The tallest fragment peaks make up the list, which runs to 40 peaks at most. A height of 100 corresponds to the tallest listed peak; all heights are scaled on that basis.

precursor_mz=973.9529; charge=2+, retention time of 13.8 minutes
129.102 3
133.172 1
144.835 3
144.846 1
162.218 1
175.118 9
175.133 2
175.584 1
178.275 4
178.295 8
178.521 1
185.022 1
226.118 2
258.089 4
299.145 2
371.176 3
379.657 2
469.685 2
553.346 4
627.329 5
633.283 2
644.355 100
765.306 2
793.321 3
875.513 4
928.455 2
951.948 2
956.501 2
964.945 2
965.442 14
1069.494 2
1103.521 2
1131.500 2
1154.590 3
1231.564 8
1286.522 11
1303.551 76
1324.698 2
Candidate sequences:
1. RSC(cam)TQC(cam)PQIGDPC(cam)IVR 90%
Monoisotopic mass: 1945.8921 Da
Error: -0.4 ppm
Explained intensity: 78%
Cleavages seen: 5 of 15
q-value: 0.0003
Residues the ladder does not order: R1-Q5, P7-I9, G10-D11, P12-V15
Fragment assignments:
129.102 3 n/a
133.172 1 n/a
144.835 3 n/a
144.846 1 n/a
162.218 1 n/a
175.118 9 y1
175.133 2 n/a
175.584 1 n/a
178.275 4 n/a
178.295 8 n/a
178.521 1 n/a
185.022 1 n/a
226.118 2 int(PQ)
258.089 4 int(C(cam)P)
299.145 2 n/a
371.176 3 int(PC(cam)I)
379.657 2 n/a
469.685 2 n/a
553.346 4 n/a
627.329 5 y5-NH3
633.283 2 b5
644.355 100 y5
765.306 2 n/a
793.321 3 n/a
875.513 4 n/a
928.455 2 n/a
951.948 2 n/a
956.501 2 n/a
964.945 2 precursor-H2O++
965.442 14 precursor-NH3++
1069.494 2 n/a
1103.521 2 n/a
1131.500 2 b9
1154.590 3 y10
1231.564 8 n/a
1286.522 11 b11-NH3
1303.551 76 b11
1324.698 2 n/a

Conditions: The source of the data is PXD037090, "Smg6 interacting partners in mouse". Species of origin: Mus musculus. Experimental condition: material: chromatoid body from testis; genotype: control (Smg6 floxed, Ngn3-Cre negative); extract: DDX4 immunoprecipitation (chromatoid body isolation). The protease used was trypsin. Spectra were acquired by HCD fragmentation; the instrument was LTQ Orbitrap Elite.